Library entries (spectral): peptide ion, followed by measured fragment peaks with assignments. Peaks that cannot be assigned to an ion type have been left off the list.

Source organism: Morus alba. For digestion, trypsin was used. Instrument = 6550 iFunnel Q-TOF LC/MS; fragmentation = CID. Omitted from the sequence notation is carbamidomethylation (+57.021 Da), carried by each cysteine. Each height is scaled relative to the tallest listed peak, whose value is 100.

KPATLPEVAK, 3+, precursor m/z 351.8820
<pre>
70.065,33 imm(P);
72.080,79 imm(V);
84.080,12 imm(K-NH3);
86.096,100 imm(L/I);
129.101,11 y1-H2O;
147.110,26 y1;
263.155,9 y5-H2O^2;
272.161,94 y5^2;
297.191,7 b3;
317.222,9 y3;
380.234,7 b4-H2O;
398.239,40 b4;
446.257,6 y4;
493.307,6 b5-H2O;
511.323,39 b5;
543.312,61 y5
</pre>
Reliability: 99%

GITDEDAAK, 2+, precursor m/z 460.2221
<pre>
74.059,4 imm(T);
86.095,5 imm(L/I);
143.116,100 a2;
171.111,18 b2;
272.161,3 b3;
289.186,6 y3;
375.171,20 y7^2;
386.207,2 y4-H2O;
404.207,4 y4;
451.212,24 precursor-H2O^2;
533.256,2 y5;
648.277,11 y6;
731.328,5 y7-H2O;
749.328,51 y7
</pre>
Reliability: 95%

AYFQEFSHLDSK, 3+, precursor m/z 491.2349
<pre>
84.081,6 imm(K-NH3);
86.097,9 imm(L/I);
88.040,6 imm(D);
120.079,94 imm(F);
136.075,96 imm(Y);
207.112,100 a2;
217.095,5 b2-H2O;
234.143,43 y2;
235.106,62 b2;
349.174,9 y3;
467.554,8 y11^3;
473.214,6 y8-NH3^2;
537.245,10 y9-NH3^2;
545.763,9 y9^2;
610.299,9 y10-H2O^2;
619.294,95 y10^2;
700.829,14 y11^2;
962.451,7 y8
</pre>
Reliability: 95%